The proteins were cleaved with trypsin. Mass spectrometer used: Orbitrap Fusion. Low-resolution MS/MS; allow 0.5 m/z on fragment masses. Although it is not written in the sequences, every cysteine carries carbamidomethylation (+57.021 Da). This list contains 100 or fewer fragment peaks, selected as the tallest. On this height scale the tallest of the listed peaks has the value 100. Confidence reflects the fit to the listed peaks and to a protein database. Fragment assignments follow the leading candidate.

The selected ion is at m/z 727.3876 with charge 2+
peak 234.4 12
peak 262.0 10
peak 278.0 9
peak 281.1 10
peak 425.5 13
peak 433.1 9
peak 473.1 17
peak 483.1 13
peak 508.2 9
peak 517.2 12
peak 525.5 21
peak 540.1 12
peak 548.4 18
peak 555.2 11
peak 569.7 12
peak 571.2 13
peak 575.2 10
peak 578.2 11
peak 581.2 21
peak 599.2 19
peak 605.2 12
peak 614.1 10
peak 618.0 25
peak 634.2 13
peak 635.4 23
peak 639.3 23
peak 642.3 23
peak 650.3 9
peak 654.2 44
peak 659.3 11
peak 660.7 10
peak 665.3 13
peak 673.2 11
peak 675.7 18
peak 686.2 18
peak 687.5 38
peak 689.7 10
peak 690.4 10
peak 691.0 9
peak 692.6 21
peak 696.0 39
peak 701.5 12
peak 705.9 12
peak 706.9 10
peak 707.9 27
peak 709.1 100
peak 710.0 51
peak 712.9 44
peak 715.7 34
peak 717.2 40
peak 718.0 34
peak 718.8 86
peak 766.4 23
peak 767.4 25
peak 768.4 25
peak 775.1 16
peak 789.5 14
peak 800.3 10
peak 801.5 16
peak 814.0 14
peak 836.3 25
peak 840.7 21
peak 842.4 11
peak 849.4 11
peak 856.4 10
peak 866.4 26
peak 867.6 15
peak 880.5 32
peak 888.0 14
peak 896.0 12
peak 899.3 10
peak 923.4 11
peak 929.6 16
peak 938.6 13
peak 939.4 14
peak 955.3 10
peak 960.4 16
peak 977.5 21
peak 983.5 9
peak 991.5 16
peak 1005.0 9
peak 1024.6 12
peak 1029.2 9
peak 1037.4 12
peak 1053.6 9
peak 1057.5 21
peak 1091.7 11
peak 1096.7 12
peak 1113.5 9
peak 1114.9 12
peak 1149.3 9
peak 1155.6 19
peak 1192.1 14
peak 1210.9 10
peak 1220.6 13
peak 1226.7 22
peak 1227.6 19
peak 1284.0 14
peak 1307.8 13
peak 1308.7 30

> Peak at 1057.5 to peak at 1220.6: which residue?
They sit 163.1 apart, and that matches tyrosine (Y) (residue mass 163.1).

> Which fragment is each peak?
654.2 (y5), 767.4 (y6 +L), 866.4 (y7 +V), 1155.6 (y10 +FAA), 642.3 (y11²⁺ +Q), 517.2 (b5), 687.5 (b7 +AV), 1057.5 (b10 +LEQ), 1220.6 (b11 +Y), 508.2 (y4-NH3), 849.4 (y7-NH3), 991.5 (y9-NH3), 281.1 (b3-H2O), 571.2 (b6-NH3), 718.8 (prec-H2O²⁺), 867.6 (y7 13C)

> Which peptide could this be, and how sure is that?
VAQFAAVLEQYSK, 99%

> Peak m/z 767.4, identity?
m/z: 767.4 | Ion: y6 | Description: the last 6 residues (LEQYSK), charge 1+

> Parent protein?
Alpha-soluble NSF attachment protein (KP509_17G037800, A0A8T2SUC5), residues 156 to 168.